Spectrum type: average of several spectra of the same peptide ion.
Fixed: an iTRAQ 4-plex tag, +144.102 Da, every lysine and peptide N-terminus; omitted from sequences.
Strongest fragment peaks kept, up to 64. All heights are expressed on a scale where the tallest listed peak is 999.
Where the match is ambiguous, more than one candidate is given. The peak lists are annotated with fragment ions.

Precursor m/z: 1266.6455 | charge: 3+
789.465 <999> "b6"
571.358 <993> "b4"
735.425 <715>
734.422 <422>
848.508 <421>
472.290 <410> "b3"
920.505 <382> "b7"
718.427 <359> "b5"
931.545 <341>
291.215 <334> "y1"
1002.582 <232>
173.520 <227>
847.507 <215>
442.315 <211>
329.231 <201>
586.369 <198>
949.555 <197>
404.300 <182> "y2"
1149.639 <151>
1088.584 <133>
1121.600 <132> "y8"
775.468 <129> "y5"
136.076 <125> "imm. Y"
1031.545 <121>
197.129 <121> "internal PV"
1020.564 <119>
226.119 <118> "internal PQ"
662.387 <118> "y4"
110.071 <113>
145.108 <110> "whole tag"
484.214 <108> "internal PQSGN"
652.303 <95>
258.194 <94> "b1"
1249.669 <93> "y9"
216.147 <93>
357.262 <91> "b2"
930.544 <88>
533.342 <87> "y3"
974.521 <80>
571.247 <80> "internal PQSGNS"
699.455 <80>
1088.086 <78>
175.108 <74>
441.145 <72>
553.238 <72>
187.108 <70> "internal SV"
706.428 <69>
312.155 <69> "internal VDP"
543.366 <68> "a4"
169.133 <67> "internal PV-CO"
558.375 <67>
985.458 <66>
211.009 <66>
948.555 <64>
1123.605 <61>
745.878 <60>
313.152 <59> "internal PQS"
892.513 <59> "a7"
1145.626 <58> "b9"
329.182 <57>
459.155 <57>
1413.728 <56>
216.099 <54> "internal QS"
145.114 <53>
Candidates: {"IVDVFAMPQSGNSVSVEAVDPVYQTNMLEELK": "confident"}
Mods: only the fixed ones | Share of listed intensity explained: 51%

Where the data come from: Taxonomy: Plasmodium falciparum. Fragmentation technique: HCD.